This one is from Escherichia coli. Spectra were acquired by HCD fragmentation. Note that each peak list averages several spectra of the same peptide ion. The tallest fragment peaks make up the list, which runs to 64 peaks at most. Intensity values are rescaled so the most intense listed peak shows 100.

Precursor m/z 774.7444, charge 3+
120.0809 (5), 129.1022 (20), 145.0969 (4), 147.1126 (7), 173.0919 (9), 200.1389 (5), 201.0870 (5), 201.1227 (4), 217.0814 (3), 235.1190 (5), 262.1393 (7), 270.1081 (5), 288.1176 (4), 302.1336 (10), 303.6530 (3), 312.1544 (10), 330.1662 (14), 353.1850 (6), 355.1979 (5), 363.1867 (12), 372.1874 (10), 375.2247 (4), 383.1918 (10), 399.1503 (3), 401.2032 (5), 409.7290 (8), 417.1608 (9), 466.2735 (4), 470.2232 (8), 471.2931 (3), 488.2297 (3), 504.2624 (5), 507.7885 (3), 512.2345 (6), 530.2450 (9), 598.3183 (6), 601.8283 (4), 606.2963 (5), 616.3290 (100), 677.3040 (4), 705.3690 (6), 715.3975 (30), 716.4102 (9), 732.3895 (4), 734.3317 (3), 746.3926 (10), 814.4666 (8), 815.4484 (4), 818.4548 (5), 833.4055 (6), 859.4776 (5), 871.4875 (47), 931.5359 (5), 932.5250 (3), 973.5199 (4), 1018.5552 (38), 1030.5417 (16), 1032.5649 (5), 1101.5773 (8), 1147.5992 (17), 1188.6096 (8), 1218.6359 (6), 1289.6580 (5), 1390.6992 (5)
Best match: AKGDPHVLLTTSAGN[+0.9840]IELELDK
Probability correct: 0.99
Modifications: deamidation on N15 | Molecular formula: C101H168N26O36 | Calculated mass: 2321.2115 Da | From protein: Peptidyl-prolyl cis-trans isomerase A (ppiA, P0AFL3) | Organism: Escherichia coli
Peaks accounted for: y1-H2O 129.1022 | y6 746.3926 | b4 372.1874 | b8 2+ 409.7290 | y1 147.1126 | y2 262.1393 | b7 2+ 353.1850 | b7 705.3690 | y4 504.2624 | int(GDP) 270.1081 | b10 1032.5649 | b9 931.5359 | b3-H2O 2+ 120.0809 | y7 859.4776 | b2 200.1389 | b6 606.2963 | b8 818.4548 | b5 2+ 235.1190 | b9 2+ 466.2735 | y3 375.2247 | b15 2+ 732.3895 | b12-H2O 2+ 601.8283 | b6 2+ 303.6530 | b10-H2O 2+ 507.7885 | b9 M+1 932.5250